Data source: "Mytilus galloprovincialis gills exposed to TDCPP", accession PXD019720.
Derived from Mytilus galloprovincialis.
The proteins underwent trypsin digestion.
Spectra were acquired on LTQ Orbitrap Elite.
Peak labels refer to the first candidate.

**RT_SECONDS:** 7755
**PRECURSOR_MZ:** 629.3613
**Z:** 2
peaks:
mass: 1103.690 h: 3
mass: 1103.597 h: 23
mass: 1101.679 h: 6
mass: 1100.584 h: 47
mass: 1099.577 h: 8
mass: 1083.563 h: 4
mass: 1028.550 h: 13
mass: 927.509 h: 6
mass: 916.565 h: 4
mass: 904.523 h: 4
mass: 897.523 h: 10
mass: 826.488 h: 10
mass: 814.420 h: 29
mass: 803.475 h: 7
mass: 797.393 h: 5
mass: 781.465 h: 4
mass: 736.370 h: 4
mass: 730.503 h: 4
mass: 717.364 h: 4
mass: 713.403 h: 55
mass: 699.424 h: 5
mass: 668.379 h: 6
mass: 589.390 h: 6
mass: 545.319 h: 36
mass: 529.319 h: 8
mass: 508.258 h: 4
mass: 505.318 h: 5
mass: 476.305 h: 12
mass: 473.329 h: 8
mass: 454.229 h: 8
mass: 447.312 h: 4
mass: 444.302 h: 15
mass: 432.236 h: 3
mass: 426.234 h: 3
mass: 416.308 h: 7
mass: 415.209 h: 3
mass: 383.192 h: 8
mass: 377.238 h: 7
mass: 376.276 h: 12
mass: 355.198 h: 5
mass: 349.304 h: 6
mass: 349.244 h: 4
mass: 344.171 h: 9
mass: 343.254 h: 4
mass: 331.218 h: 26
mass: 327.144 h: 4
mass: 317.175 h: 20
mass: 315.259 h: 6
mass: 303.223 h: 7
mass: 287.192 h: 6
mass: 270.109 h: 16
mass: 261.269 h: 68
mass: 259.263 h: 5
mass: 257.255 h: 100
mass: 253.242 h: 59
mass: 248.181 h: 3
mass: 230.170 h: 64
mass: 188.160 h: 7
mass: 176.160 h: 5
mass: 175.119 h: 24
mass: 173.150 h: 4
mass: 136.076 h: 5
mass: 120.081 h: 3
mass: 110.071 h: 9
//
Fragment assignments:
- y1, 175.119
- y3, 432.236
- y4, 545.319
- y6, 717.364
- y7, 814.420
- y8, 927.509
- b1, 331.218
- b2, 444.302
- b5, 713.403
- b6, 826.488
- b7, 897.523
- y2-17, 344.171
- y3-17, 415.209
- y7-17, 797.393
- a1, 303.223
- a2, 416.308
- int PGD, 270.109
- int LPGD, 383.192
- int PGDIA, 454.229
- cleaved tag, 230.170
Likeliest peptide: (tmt)-TLPGDIAWR (99%)
Mods: a TMT 6/10/11-plex tag on the N-terminus
Formula: C55[13C]4H93N14[15N]O15
Theoretical neutral mass: 1256.7080 Da
Explained intensity: 39%
Bond coverage: 7 of 8
Protein's organism: Mytilus galloprovincialis
Stretches of unproven order: G4-D5